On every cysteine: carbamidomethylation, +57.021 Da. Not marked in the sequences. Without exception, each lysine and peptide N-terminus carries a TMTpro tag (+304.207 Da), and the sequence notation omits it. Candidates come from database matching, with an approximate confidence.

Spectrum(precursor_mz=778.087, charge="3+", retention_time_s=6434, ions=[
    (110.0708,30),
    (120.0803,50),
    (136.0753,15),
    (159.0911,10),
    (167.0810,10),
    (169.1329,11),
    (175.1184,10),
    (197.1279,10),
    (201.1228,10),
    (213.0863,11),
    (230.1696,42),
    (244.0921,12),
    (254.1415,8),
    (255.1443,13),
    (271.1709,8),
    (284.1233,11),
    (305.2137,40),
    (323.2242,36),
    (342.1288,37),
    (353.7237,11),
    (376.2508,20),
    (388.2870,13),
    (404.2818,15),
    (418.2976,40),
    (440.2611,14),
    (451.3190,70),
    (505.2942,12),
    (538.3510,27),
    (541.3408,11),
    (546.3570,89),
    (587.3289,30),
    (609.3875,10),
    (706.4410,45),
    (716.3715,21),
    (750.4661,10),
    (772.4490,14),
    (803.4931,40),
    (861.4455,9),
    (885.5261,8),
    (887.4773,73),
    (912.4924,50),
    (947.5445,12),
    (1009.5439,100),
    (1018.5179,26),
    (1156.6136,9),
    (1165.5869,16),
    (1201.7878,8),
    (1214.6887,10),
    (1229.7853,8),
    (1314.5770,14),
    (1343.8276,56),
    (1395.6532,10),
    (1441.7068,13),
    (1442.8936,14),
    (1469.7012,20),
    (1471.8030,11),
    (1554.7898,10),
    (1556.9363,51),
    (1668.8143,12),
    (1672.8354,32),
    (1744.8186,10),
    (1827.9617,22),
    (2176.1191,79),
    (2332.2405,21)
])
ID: AEPMQWASLELPTTK with a sodium ion in place of a proton (+21.982 Da); the site is not settled - 40%
Annotation: 451.3190 [y1+ +K], 750.4661 [y4+ +PTT], 1214.6887 [y8+], 1471.8030 [y10+ +WA], 1827.9617 [y13+ +PMQ], 376.2508 [b1+ +A], 505.2942 [b2+ +E], 861.4455 [b5+ +PMQ], 1469.7012 [b10+], 1441.7068 [a10+], 2332.2405 [p+], 159.0911 [imm. W], 305.2137 [cleaved tag]

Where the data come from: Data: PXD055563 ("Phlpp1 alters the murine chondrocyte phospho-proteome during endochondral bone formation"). In terms of species, the sample is from Mus musculus. Conditions of this sample: material: chondrocytes; extract: total protein (unenriched); fraction: 09. Cleavage enzyme: trypsin. Measurements were performed with Orbitrap Fusion Lumos as the instrument.